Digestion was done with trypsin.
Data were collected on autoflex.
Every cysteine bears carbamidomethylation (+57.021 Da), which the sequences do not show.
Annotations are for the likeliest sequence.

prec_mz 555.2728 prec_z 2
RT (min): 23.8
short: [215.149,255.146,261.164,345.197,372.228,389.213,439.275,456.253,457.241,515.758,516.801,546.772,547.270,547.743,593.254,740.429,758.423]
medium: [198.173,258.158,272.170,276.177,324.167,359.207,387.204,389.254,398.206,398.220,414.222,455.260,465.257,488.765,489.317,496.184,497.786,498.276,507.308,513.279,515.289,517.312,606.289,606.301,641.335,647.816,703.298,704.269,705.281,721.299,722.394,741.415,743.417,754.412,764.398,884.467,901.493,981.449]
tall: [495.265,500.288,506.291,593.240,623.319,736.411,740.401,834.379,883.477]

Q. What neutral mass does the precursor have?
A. First m/z − 1.00728, then × 2: 1108.531 Da.

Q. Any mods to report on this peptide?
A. Yep: phosphorylation on S7.

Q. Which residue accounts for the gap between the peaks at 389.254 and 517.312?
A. The peaks are 128.058 apart, matching glutamine (Q) with residue mass 128.059.

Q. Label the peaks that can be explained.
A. [(506.291, "p-H3PO4(2+)"), (593.240, "y5"), (495.265, "y5-H3PO4"), (834.379, "y7"), (740.401, "b7-H3PO4"), (883.477, "y8-H3PO4"), (736.411, "y7-H3PO4"), (623.319, "y6-H3PO4"), (500.288, "b4-NH3"), (981.449, "y8"), (272.170, "y2"), (721.299, "y6"), (389.254, "b3"), (517.312, "b4"), (704.269, "y6-NH3"), (489.317, "a4"), (258.158, "b2-H2O"), (703.298, "y6-H2O"), (398.206, "y4-H3PO4"), (496.184, "y4"), (372.228, "b3-NH3"), (255.146, "y2-NH3"), (389.213, "int. FLQ")]

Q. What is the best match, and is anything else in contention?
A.
* KFLQPGS(ph)PR: confident

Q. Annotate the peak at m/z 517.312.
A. The peak at m/z 517.312 is assigned to b4, which represents the first 4 residues (KFLQ), charge 1+.